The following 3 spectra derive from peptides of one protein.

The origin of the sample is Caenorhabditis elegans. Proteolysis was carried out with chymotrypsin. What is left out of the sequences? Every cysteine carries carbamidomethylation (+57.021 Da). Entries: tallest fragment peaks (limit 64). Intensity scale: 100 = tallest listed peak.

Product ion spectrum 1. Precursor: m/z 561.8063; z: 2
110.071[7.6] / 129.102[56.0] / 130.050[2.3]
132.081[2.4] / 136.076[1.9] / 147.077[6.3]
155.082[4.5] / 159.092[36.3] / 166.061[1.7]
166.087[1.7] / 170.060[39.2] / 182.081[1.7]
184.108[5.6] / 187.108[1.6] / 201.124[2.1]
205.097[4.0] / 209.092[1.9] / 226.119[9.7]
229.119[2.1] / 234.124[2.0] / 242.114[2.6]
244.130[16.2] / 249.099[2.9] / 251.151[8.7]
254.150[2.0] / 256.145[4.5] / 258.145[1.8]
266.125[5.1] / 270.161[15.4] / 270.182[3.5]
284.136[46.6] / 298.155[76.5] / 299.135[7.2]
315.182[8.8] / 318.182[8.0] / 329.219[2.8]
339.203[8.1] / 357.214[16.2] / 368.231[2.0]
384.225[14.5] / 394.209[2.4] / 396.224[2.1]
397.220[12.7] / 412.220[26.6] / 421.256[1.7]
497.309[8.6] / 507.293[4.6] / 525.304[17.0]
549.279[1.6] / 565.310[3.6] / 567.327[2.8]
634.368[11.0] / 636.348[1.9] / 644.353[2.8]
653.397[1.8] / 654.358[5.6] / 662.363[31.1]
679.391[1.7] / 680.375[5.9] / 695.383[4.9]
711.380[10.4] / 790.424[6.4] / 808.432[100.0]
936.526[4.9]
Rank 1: WKPGSGIIHQ (99%)
What each peak is: 147.077 = y1; 284.136 = y2; 397.220 = y3; 567.327 = y5; 654.358 = y6; 711.380 = y7; 808.432 = y8; 936.526 = y9; 315.182 = b2; 130.050 = y1-NH3; 266.125 = y2-H2O; 636.348 = y6-H2O; 790.424 = y8-H2O; 298.155 = b2-NH3; 155.082 = internal PG; 242.114 = internal PGS; 251.151 = internal IH; 258.145 = internal SGI; 299.135 = internal PGSG; 412.220 = internal PGSGI; 421.256 = internal GIIH; 525.304 = internal PGSGII; 110.071 = imm(H); 159.092 = imm(W)

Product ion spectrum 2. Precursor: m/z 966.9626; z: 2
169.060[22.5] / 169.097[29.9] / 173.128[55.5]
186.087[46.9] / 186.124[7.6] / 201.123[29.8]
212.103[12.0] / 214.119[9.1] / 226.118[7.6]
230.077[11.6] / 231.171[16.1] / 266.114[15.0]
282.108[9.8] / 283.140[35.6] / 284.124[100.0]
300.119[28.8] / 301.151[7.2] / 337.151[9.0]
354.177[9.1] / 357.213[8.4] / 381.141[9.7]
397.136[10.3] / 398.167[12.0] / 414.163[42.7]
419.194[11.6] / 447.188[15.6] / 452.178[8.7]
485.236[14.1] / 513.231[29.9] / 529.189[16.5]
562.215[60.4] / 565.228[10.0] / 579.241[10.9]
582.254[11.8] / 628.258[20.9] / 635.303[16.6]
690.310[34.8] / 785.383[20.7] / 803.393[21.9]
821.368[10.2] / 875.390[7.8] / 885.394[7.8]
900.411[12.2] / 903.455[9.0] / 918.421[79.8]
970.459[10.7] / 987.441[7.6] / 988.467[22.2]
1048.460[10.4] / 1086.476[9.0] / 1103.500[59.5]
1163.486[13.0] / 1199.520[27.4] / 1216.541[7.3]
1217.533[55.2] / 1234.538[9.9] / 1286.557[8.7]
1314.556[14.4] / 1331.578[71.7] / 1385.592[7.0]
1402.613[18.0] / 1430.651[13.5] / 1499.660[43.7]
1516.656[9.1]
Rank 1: ANPADYDKIDPSDNVSIV (99%)
What each peak is: 231.171 = y2; 186.087 = b2; 283.140 = b3; 354.177 = b4; 875.390 = b8; 988.467 = b9; 1103.500 = b10; 1402.613 = b13; 1516.656 = b14; 169.060 = b2-NH3; 266.114 = b3-NH3; 337.151 = b4-NH3; 452.178 = b5-NH3; 970.459 = b9-H2O; 1086.476 = b10-NH3; 1385.592 = b13-NH3; 282.108 = internal DPS-H2O; 284.124 = internal PAD; 300.119 = internal DPS; 301.151 = internal NVS; 357.213 = internal DKI; 398.167 = internal NPAD; 414.163 = internal PSDN; 447.188 = internal PADY; 513.231 = internal PSDNV; 562.215 = internal PADYD; 690.310 = internal PADYDK

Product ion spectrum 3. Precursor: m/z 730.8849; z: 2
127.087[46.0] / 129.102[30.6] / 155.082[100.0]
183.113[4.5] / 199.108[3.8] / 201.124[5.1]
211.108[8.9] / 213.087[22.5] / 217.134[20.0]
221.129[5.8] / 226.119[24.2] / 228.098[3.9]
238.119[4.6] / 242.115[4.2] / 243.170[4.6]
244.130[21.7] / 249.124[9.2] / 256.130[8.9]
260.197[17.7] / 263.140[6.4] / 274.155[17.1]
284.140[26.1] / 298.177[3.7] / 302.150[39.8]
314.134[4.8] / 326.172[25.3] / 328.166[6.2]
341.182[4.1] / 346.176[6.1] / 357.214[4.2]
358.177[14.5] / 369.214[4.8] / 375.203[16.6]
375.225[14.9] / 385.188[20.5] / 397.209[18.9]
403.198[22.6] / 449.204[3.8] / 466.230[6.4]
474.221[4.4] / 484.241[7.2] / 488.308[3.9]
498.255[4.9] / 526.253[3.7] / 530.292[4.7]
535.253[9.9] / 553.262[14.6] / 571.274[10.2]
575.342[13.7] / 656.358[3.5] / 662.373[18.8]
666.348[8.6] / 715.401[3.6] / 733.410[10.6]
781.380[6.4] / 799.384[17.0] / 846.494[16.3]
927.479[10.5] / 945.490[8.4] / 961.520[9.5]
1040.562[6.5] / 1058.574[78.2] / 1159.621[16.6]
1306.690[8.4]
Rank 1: GPFTPDLASSIDKL (99%)
What each peak is: 260.197 = y2; 375.225 = y3; 488.308 = y4; 575.342 = y5; 662.373 = y6; 733.410 = y7; 846.494 = y8; 961.520 = y9; 1058.574 = y10; 1159.621 = y11; 1306.690 = y12; 155.082 = b2; 302.150 = b3; 403.198 = b4; 243.170 = y2-NH3; 357.214 = y3-H2O; 715.401 = y7-H2O; 1040.562 = y10-H2O; 284.140 = b3-H2O; 385.188 = b4-H2O; 127.087 = a2; 274.155 = a3; 375.203 = a4; 183.113 = internal SI-H2O; 199.108 = internal TP; 201.124 = internal SI; 213.087 = internal PD; 221.129 = internal FT-CO; 244.130 = internal DK; 249.124 = internal FT; 314.134 = internal TPD; 326.172 = internal PDL; 328.166 = internal PFT-H2O; 346.176 = internal PFT; 397.209 = internal PDLA; 484.241 = internal PDLAS; 571.274 = internal PDLASS

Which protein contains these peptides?
Probable aconitate hydratase, mitochondrial (aco-2, P34455).

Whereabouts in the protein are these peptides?
WKPGSGIIHQ (163-172), GPFTPDLASSIDKL (348-361), ANPADYDKIDPSDNVSIV (704-721).

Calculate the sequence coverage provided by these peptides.
Residue count: 42 covered of 777 total (5%).